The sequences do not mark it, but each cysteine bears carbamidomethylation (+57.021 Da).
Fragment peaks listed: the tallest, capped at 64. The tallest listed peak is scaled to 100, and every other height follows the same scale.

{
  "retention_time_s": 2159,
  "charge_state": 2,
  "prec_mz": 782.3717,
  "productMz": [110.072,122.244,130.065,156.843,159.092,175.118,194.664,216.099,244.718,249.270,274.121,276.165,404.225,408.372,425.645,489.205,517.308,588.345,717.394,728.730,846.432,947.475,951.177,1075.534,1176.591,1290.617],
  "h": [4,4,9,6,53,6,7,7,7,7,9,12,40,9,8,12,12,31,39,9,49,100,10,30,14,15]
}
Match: WSNTQTEEAIQTR, 99%
Mods: none; Formula: C65H102N20O25; Error: -2.3 ppm; Bond coverage: 11 of 12; Taxon: Homo sapiens; Precursor neutral mass: 1562.729 Da
Peak annotations:
| m/z | ion |
|---|---|
| 159.09 | immonium W |
| 175.12 | y1 |
| 216.10 | internal-NT |
| 274.12 | b2 |
| 276.17 | y2 |
| 404.23 | y3 |
| 489.21 | b4 |
| 517.31 | y4 |
| 588.35 | y5 |
| 717.39 | y6 |
| 846.43 | y7 |
| 947.48 | y8 |
| 1075.53 | y9 |
| 1176.59 | y10 |
| 1290.62 | y11 |

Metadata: The sample derives from Homo sapiens. Fragmentation type: HCD.